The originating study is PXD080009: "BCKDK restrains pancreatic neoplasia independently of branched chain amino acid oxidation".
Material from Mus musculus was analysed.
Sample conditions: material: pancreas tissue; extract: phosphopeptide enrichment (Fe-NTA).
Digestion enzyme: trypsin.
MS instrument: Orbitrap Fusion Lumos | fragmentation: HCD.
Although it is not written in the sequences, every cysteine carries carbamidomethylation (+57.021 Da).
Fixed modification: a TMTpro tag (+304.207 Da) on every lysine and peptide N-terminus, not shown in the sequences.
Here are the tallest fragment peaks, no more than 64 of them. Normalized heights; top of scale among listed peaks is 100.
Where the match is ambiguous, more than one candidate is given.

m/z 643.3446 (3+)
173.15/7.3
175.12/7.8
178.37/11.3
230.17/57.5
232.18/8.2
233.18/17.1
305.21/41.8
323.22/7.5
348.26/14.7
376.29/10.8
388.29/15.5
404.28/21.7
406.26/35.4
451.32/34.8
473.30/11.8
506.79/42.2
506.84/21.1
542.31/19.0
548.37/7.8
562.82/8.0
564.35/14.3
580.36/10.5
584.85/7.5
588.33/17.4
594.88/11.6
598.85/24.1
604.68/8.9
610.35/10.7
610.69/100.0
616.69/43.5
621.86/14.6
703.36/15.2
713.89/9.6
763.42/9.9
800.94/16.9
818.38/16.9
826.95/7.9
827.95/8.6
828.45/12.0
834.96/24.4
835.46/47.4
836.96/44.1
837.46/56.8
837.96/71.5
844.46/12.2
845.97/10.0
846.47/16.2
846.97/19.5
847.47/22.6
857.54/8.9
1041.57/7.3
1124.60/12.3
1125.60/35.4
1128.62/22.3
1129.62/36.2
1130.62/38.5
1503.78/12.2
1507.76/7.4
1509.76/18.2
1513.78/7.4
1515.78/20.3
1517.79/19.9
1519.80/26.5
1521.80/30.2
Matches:
#1 VS[Phospho]DDDKEK	99%
Modified residues: phosphorylation on S2 | Theoretical neutral mass: 1927.0121 Da | Share of listed intensity explained: 25% | Bond coverage: 6 of 7 | From protein: Protein LYRIC (Mtdh, Q80WJ7) | Location: 422-429 | Observed mass: 1927.012 Da | Order taken from the database: S2-D3
Interpreted peaks: y1 = 451.32, y2 = 580.36, y3(2+) = 506.84, y4(2+) = 564.35, y5(2+) = 621.86, b1 = 404.28, y7-98(2+) = 713.89, b2-98 = 473.30, b3-98 = 588.33, b4-98 = 703.36, b5-98 = 818.38, a1 = 376.29, parent-98(3+) = 610.69, whole tag = 305.21